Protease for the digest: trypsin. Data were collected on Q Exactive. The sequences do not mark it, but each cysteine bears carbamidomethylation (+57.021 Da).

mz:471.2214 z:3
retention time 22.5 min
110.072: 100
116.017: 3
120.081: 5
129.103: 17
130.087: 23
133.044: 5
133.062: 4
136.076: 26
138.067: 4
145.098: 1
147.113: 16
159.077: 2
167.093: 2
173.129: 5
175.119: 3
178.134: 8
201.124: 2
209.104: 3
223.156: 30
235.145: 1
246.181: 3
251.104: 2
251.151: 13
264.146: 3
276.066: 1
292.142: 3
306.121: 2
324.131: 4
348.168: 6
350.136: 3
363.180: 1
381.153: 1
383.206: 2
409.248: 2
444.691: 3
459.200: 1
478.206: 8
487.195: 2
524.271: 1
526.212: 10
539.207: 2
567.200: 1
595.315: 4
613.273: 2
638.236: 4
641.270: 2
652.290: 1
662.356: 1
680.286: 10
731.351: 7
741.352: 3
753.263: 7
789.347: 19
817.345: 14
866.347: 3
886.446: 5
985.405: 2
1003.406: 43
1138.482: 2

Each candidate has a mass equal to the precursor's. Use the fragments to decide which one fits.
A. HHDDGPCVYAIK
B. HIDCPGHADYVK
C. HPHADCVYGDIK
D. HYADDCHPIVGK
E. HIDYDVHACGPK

The peptide is HIDCPGHADYVK (B). How many b and y ions does each candidate match? 2 for A, 12 for B, 3 for C, 2 for D and 2 for E.

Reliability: very strong
Peak labels:
  147.113 y1
  246.181 y2
  409.248 y3
  524.271 y4
  595.315 y5
  886.446 y8
  251.151 b2
  526.212 b4
  680.286 b6
  817.345 b7
  444.691 b8^2
  1003.406 b9
  129.103 y1-H2O
  130.087 y1-NH3
  348.168 b3-H2O
  985.405 b9-H2O
  223.156 a2
  652.290 a6
  789.347 a7
  209.104 internal-HA
  276.066 internal-DC
  292.142 internal-PGH
  324.131 internal-HAD
  350.136 internal-ADY
  363.180 internal-PGHA
  381.153 internal-GHAD
  478.206 internal-PGHAD
  487.195 internal-HADY
  641.270 internal-PGHADY
  110.072 imm(H)
  133.044 imm(C(cam))
  136.076 imm(Y)